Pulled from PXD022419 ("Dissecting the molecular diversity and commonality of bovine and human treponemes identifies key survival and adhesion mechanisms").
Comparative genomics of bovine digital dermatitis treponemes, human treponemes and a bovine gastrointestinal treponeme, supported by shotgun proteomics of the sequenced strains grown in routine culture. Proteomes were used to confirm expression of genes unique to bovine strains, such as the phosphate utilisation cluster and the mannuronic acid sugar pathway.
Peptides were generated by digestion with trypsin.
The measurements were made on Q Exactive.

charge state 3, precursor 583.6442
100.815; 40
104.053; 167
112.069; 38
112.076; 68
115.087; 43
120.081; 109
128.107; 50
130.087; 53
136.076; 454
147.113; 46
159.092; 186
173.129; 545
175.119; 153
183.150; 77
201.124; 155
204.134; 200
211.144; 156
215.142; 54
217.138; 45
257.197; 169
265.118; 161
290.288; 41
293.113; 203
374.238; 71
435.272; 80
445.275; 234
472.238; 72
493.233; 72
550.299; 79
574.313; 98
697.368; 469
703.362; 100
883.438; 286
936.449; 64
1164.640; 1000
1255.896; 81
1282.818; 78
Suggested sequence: SIYEVPLMLEEAGLGK 99%
Modifications: none
Formula: C79H129N17O25S
Precursor mass error: +2.4 ppm
Intensity explained: 37%
Backbone bonds with an ion: 8 of 15
From protein: CTP synthase (pyrG, S5ZJN6)
Precursor neutral mass: 1747.911 Da
Order not fixed by the main ion series: S1-I2, Y3-E4, V5-L9, G13-L14
Interpreted peaks: 173.13 a2; 136.08 Y immonium; 445.28 y5; 204.13 y2; 104.05 M immonium; 201.12 b2; 703.36 y7; 574.31 y6; 493.23 b4; 374.24 y4; 130.09 y1-NH3; 147.11 y1